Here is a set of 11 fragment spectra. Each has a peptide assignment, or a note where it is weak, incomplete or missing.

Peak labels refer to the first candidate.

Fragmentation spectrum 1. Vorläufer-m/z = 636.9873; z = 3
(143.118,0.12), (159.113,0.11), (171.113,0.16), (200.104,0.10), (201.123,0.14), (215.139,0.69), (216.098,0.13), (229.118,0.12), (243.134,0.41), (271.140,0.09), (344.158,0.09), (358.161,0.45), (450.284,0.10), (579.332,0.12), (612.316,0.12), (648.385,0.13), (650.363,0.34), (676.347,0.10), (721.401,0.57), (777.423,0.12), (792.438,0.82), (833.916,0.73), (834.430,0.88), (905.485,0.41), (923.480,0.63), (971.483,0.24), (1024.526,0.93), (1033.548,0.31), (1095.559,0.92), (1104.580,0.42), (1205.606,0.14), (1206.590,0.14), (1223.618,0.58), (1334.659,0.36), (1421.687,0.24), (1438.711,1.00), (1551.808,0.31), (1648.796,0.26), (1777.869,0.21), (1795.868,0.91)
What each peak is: y13 (1438.711), y9 (1024.526), y10 (1095.559), y16 (1795.868), y7 (792.438), y15(2+) (833.916), a2 (215.139), y8 (923.480), y11 (1223.618), y6 (721.401), b3 (358.161), b2 (243.134), y12-17 (1334.659), y5 (650.363), y14 (1551.808), y15-18 (1648.796), y13-17 (1421.687), y16-18 (1777.869), y11-18 (1205.606), y11-17 (1206.590), internal LS (201.123), internal SQ (216.098), y4 (579.332), y11(2+) (612.316), internal DL (229.118), y12(2+) (676.347), y3 (450.284), internal QA (200.104), internal SQQ (344.158)
Possible peptides:
1. IEDLSQQATMAAAERFK - 99%
Precursor error: -0.5 ppm; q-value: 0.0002; Measured neutral mass: 1907.940 Da

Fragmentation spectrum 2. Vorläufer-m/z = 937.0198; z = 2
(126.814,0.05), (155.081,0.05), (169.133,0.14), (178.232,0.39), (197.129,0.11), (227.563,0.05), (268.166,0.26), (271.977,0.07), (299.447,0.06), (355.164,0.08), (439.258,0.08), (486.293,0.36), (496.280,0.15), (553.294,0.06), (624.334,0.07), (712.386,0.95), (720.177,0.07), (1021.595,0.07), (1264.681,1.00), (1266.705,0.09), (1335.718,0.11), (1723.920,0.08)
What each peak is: y12 (1264.681), y6 (712.386), y4 (486.293), internal PVA (268.166), internal PV-28 (169.133), internal PV (197.129), y13 (1335.718), internal PAAD (355.164), b4 (439.258), y12-17(2+) (624.334)
Possible peptides:
1. IDLPVAPAADVVPEPELK - 90%
Precursor error: +0.3 ppm; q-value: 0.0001; Measured neutral mass: 1872.025 Da

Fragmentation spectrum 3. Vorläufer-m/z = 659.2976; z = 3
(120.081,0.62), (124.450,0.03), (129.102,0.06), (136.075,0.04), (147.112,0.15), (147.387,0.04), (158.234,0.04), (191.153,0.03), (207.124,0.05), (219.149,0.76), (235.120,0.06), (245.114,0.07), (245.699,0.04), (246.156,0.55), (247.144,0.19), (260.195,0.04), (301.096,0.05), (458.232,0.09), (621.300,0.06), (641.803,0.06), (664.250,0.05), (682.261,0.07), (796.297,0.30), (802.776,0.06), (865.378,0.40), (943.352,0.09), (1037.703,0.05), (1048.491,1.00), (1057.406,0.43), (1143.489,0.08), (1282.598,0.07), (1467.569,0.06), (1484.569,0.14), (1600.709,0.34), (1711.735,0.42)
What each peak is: y9 (1048.491), a2 (219.149), Imm-F (120.081), y2 (246.156), y15-18 (1711.735), y15(2+) (865.378), y14 (1600.709), b2 (247.144), y4 (458.232), y11 (1282.598), y5 (621.300), y11(2+) (641.803), internal PH (235.120), internal PH-28 (207.124), Imm-Y (136.075)
Possible peptides:
1. FVEGTC(cam)PHPGC(cam)LYPDAR - 90%
Precursor error: -0.3 ppm; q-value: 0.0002; Measured neutral mass: 1974.871 Da

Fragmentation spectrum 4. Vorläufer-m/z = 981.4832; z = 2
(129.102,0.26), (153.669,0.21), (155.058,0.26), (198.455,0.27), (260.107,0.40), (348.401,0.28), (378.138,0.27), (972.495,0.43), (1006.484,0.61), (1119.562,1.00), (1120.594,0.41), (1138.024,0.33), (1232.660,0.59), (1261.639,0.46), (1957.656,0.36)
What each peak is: y11 (1119.562), y10 (1006.484), y12 (1232.660), prec-18(2+) (972.495), b2 (260.107)
Possible peptides:
1. QMLDGGQIIDGSTLAETGR - 60%
Measured neutral mass: 1960.952 Da

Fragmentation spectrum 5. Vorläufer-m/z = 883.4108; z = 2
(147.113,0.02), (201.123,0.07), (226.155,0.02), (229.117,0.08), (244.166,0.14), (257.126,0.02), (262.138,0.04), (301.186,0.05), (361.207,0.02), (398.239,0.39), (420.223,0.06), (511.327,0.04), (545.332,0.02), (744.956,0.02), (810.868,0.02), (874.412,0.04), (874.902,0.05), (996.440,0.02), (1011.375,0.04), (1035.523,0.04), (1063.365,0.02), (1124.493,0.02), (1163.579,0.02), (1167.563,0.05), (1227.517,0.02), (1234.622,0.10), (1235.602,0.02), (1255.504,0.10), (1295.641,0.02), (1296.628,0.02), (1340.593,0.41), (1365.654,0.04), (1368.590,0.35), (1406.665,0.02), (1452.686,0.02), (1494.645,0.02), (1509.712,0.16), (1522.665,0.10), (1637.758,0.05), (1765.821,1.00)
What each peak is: prec (1765.821), a12 (1340.593), y4 (398.239), b12 (1368.590), y2 (244.166), b11 (1255.504), b14 (1522.665), prec-17(2+) (874.902), prec-18(2+) (874.412), y5 (511.327), y2-18 (226.155), a11 (1227.517), y1 (147.113)
Possible peptides:
1. M(ox)C(cam)TTAYPLGDEIGPPK - 85%
Precursor error: +0.4 ppm; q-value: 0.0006; Measured neutral mass: 1764.807 Da

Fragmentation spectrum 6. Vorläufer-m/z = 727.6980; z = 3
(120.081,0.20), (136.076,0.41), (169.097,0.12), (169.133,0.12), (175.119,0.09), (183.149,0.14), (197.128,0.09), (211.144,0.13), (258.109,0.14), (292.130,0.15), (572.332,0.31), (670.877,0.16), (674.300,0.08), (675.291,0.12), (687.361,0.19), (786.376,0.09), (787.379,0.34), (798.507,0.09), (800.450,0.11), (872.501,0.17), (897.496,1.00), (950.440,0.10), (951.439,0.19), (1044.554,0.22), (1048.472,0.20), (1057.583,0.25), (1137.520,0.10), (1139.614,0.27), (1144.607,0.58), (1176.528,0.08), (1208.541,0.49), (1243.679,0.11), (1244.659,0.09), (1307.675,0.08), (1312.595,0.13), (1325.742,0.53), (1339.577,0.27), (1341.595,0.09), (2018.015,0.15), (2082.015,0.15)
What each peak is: y7 (897.496), y11 (1325.742), y4 (572.332), y8 (1044.554), Imm-F (120.081), y5 (687.361), y17-64 (2018.015), y17 (2082.015), y6 (800.450), b10 (1137.520), y1 (175.119)
Possible peptides:
1. VDDELM(ox)HPALFPIDHIFR - 90%
Precursor error: -0.1 ppm; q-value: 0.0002; Measured neutral mass: 2180.072 Da

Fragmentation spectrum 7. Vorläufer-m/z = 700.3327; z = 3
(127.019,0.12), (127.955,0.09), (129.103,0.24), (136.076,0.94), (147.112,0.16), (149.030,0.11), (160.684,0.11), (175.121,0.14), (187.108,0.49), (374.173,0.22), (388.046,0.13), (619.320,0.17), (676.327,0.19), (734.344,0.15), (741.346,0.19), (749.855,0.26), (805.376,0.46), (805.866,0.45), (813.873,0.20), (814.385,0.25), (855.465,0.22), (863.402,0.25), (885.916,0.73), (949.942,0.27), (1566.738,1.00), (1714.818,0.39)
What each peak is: Imm-Y (136.076), y14-17(2+) (805.376), y13(2+) (749.855), y15(2+) (863.402), y1-18 (129.103), b3 (374.173), y8 (855.465), y14(2+) (813.873), y13-17(2+) (741.346), y12-18(2+) (676.327), y1 (147.112)
Possible peptides:
1. (pyro)-QVYVQEDDFHGQATTHIK - 90%
Precursor error: +0.3 ppm; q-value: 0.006; Measured neutral mass: 2097.976 Da

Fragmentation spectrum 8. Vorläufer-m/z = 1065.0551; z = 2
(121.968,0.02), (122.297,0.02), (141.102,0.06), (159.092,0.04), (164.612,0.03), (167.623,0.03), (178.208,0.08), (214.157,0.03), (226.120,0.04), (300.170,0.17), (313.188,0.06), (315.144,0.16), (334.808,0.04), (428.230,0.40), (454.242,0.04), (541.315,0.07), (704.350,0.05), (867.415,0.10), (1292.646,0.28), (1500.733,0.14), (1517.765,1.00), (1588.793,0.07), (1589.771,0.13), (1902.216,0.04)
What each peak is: y13 (1517.765), b3 (428.230), y11 (1292.646), b2 (300.170), internal WQ (315.144), y13-17 (1500.733), y7 (867.415), y14 (1588.793), b4 (541.315), internal QLA (313.188), y6 (704.350), internal PQ (226.120), Imm-W (159.092)
Possible peptides:
1. LWQLAPQPTNIYSNELNK - 90%
Precursor error: +0.2 ppm; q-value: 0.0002; Measured neutral mass: 2128.096 Da

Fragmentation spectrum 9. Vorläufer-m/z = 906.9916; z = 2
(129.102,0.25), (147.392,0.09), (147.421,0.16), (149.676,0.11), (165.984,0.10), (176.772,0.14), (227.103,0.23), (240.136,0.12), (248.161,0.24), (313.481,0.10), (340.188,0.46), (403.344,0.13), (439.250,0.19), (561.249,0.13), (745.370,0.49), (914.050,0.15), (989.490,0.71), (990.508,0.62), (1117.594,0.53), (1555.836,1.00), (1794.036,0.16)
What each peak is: y14 (1555.836), y9 (989.490), y10 (1117.594), y7 (745.370), internal PEL (340.188), y1-18 (129.102), y2 (248.161), internal PE (227.103), b2-18 (240.136)
Possible peptides:
1. EKPELVKPFPEGVDTK - 90%
Precursor error: +1.0 ppm; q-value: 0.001; Measured neutral mass: 1811.969 Da

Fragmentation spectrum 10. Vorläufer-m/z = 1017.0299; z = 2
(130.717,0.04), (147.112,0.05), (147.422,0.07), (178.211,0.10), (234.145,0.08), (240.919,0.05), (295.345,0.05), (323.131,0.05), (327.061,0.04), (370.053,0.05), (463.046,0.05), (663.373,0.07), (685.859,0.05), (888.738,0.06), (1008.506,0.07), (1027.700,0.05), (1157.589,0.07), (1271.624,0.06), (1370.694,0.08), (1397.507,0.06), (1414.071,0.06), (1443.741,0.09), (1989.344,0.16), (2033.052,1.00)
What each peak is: prec (2033.052), b12 (1370.694), y2 (234.145), b10 (1157.589), prec-17(2+) (1008.506), y6 (663.373), b11 (1271.624), b12(2+) (685.859), y1 (147.112)
Possible peptides:
1. RLVTTVNEDENVTNTLSK - 90%
Precursor error: +0.8 ppm; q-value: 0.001; Measured neutral mass: 2032.045 Da

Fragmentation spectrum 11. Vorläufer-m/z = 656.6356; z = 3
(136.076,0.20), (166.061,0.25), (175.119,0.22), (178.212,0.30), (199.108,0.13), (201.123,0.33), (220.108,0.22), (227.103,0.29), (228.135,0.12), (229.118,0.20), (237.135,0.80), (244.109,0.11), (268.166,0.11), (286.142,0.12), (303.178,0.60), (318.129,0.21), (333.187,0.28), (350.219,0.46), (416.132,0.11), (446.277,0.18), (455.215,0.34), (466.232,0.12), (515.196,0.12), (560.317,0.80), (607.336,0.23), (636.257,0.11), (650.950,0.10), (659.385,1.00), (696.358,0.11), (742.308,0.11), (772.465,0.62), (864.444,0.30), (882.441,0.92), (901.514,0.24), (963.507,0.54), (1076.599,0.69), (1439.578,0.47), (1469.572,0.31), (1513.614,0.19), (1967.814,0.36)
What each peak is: y6 (659.385), y5 (560.317), y7 (772.465), y3 (333.187), y8 (901.514), y1 (175.119), Imm-Y (136.076), y4 (446.277), b2 (244.109)
Possible peptides:
1. GWYDNGGADMEIVNISAR - 90%
Precursor error: +0.3 ppm; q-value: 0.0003; Measured neutral mass: 1966.885 Da

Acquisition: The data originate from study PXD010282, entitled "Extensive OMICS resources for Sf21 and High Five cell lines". The study covers Spodoptera frugiperda and Trichoplusia ni. Protease for the digest: trypsin. Peaks come from MaxQuant's processed lists, in which most multiply charged fragments are given as 1+.